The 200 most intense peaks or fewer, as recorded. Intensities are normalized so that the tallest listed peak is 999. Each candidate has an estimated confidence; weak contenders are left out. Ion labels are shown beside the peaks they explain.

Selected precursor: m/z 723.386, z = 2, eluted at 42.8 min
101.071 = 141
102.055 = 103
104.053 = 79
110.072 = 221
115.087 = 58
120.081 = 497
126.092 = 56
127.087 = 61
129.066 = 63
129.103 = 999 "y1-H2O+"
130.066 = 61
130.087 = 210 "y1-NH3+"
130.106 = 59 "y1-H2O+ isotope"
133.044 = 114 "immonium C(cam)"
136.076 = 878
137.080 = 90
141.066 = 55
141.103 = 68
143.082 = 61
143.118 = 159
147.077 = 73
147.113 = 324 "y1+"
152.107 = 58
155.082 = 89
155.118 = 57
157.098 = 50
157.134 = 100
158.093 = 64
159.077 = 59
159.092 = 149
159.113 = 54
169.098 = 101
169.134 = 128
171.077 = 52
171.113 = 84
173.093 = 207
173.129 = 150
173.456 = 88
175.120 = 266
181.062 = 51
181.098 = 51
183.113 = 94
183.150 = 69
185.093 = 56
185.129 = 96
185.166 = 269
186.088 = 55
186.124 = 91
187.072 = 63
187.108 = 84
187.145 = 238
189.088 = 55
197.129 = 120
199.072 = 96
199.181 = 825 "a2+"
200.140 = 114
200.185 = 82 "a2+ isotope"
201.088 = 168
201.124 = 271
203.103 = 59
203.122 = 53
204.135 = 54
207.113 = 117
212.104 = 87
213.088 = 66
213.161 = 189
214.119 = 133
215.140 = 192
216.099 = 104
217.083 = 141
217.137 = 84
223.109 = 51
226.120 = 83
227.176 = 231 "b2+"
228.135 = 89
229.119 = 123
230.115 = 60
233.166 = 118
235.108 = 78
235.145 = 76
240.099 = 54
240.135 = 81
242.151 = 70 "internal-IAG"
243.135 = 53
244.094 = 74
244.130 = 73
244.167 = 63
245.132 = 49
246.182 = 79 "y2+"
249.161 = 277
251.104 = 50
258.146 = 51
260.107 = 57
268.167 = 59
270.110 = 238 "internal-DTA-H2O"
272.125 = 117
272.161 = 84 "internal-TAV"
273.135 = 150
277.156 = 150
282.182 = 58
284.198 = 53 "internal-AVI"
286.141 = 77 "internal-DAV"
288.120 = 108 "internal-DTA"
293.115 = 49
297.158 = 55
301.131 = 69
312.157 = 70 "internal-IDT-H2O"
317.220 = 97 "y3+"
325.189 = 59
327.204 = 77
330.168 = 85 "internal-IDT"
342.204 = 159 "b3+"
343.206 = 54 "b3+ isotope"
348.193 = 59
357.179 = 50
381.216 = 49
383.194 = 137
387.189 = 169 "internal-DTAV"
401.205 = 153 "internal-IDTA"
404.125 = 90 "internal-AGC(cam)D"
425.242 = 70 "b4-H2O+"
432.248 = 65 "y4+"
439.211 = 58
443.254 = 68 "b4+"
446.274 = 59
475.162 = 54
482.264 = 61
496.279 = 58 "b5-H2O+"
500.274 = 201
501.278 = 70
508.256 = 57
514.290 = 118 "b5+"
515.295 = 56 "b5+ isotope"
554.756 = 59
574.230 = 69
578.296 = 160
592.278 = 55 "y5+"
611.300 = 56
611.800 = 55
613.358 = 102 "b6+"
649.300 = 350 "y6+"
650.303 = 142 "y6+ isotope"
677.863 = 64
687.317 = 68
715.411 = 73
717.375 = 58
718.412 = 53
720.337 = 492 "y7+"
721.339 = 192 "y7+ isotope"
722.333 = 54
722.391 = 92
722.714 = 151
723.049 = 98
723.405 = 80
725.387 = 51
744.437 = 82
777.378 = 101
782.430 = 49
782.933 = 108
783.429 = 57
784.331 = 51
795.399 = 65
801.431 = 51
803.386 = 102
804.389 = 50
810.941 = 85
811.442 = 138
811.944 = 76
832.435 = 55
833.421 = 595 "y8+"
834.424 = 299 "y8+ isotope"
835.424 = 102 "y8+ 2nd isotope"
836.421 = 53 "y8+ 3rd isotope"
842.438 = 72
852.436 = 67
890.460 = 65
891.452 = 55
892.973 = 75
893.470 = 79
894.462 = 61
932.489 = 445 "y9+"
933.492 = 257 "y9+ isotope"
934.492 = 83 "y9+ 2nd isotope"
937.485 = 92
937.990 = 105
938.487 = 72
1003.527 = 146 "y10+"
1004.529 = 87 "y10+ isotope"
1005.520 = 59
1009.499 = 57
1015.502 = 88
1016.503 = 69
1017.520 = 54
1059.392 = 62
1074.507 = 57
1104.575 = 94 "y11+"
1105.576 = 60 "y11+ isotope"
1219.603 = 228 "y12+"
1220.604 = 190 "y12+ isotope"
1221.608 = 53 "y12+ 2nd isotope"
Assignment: LIDTAVIAGC(cam)DAVK (99%)
Mods: carbamidomethylation on C10
Explained intensity: 38%
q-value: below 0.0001
Order not fixed by the main ion series: none

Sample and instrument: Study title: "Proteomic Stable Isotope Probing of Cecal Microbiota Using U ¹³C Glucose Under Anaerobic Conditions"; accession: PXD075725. Recorded for this sample: organism: mouse cecal microbiota; treatment: 100% U-13C glucose labelling; medium: deoxygenated M9 medium with 0.3 g/L sodium thioglycolate; setting: anaerobic incubation. Enzyme used for proteolysis: trypsin. Setup: Orbitrap Fusion Lumos, HCD.